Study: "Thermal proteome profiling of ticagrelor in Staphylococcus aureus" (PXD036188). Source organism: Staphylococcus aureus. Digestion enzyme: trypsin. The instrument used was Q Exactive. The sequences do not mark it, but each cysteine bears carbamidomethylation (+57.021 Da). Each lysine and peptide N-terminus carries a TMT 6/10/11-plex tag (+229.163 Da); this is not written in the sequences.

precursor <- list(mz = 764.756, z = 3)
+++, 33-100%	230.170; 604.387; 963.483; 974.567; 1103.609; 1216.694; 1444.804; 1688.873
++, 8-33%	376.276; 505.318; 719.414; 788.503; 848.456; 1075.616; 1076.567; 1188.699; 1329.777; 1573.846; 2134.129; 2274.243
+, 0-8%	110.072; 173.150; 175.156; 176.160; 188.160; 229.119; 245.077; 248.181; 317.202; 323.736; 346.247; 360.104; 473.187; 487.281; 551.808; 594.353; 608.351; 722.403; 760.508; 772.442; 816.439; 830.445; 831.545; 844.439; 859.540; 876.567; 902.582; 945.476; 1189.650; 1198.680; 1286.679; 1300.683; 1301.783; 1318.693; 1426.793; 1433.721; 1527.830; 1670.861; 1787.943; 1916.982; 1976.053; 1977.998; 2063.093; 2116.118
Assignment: SKNADELLDEDVEK
Posterior probability: 0.99
Mods: only the fixed ones
Molecular formula: C90[13C]12H169N20[15N]3O35
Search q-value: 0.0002
Protein match: Cysteine--tRNA ligase (cysS, Q932G0)
Residues: 410-423
Protein's organism: Staphylococcus aureus
Measured neutral mass: 2291.246 Da
Order not shown by the fragments: K2-N3
Fragment ions: 1103.609 [b6], 974.567 [b5], 1216.694 [b7], 1444.804 [b9], 1688.873 [b11], 963.483 [y6], 604.387 [y3], 230.170 [cleaved tag], 505.318 [y2], 376.276 [y1], 848.456 [y5], 1188.699 [a7], 719.414 [y4], 1329.777 [b8], 1075.616 [a6], 1076.567 [y7], 1573.846 [b10], 788.503 [b3], 1318.693 [y9], 830.445 [y5-H2O], 859.540 [b4], 1189.650 [y8], 831.545 [a4], 1301.783 [a8], 1787.943 [b12], 1916.982 [b13], 245.077 [DE internal], 360.104 [DED internal], 945.476 [y6-H2O], 1670.861 [b11-H2O], 1300.683 [y9-H2O], 760.508 [a3], 1433.721 [y10], 229.119 [LD internal], 1426.793 [b9-H2O], 317.202 [b1], 1198.680 [b7-H2O], 1976.053 [y13], 473.187 [LDED internal]